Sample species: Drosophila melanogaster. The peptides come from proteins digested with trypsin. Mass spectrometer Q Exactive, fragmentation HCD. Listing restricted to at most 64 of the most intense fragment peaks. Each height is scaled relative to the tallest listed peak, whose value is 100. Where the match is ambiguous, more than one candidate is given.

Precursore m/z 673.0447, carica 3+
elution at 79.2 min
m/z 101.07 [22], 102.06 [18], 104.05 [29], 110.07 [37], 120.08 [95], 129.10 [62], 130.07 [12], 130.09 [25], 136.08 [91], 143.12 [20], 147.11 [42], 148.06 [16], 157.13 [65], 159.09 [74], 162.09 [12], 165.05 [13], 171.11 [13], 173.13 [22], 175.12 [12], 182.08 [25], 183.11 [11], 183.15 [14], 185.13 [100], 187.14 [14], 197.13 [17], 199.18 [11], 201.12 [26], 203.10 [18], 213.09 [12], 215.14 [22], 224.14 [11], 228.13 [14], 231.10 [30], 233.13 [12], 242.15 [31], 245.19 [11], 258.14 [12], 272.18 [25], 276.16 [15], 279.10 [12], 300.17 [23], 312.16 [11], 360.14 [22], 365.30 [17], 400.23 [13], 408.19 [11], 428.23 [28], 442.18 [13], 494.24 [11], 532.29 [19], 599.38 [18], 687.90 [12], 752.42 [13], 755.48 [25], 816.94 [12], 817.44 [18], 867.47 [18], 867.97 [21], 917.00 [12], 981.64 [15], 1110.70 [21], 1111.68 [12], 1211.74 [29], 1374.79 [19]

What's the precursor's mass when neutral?
The expression (m/z − 1.00728) × 3 evaluates to 2016.112 Da.

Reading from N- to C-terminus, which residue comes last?
Lysine, K.

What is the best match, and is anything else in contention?
#1 IAVTEEYTELIRPLLEK - high

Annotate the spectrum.
147.11 -> y1+, 276.16 -> y2+, 599.38 -> y5+, 755.48 -> y6+, 981.64 -> y8+, 1110.70 -> y9+, 1211.74 -> y10+, 1374.79 -> y11+, 687.90 -> y11++, 752.42 -> y12++, 816.94 -> y13++, 867.47 -> y14++, 917.00 -> y15++, 185.13 -> b2+, 129.10 -> y1-H2O+, 130.09 -> y1-NH3+, 258.14 -> y2-H2O+, 157.13 -> a2+, 360.14 -> int TEE, 102.06 -> imm E, 136.08 -> imm Y, 817.44 -> y13++ isotope, 867.97 -> y14++ isotope